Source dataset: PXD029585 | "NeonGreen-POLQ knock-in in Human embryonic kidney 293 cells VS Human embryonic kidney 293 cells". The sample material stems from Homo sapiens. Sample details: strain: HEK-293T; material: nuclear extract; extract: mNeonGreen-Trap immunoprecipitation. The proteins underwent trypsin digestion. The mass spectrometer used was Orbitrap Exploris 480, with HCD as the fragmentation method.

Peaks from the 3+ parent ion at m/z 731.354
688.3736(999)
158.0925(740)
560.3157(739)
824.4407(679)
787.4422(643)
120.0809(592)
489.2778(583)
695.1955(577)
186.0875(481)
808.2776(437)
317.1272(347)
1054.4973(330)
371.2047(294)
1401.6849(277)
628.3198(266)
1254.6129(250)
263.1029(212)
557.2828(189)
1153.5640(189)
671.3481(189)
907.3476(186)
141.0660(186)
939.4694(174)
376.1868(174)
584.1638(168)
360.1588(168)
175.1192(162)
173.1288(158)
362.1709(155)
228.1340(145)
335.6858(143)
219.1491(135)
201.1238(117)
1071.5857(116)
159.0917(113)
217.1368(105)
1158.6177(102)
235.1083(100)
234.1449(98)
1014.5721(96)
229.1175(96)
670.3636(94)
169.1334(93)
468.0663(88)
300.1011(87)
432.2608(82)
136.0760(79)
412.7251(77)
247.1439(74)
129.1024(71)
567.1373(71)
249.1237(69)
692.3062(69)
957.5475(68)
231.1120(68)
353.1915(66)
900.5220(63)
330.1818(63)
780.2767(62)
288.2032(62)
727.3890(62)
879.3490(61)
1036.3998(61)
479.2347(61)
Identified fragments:
- 158.0925: a2
- 824.4407: y7
- 120.0809: immonium F
- 186.0875: b2
- 317.1272: b3
- 1054.4973: y9
- 371.2047: y3
- 1401.6849: y12
- 628.3198: y5
- 1254.6129: y11
- 557.2828: y4
- 1153.5640: y10
- 939.4694: y8
- 376.1868: int. LDF
- 360.1588: int. MLD
- 362.1709: int. DFV
- 159.0917: immonium W
- 234.1449: y2
- 300.1011: b3-NH3
- 412.7251: y7²⁺
- 129.1024: y1-H2O
- 692.3062: b6
- 353.1915: y3-H2O
- 727.3890: y6
Likeliest peptide: NAMLDFVFTVDDPVAWHSK
Chance of being right: 99%
Not ruled out: none found
Modifications: none; Chemical formula: C101H146N24O29S; Calculated mass: 2191.0408 Da; Explained intensity: 44%; Cleavages seen: 14 of 18; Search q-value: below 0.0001; Protein match: Phosphatidate cytidylyltransferase, mitochondrial (TAMM41, Q96BW9); Species: Homo sapiens; Neutral mass: 2191.040 Da; Order taken from the database: N1-A2, L4-F6, S18-K19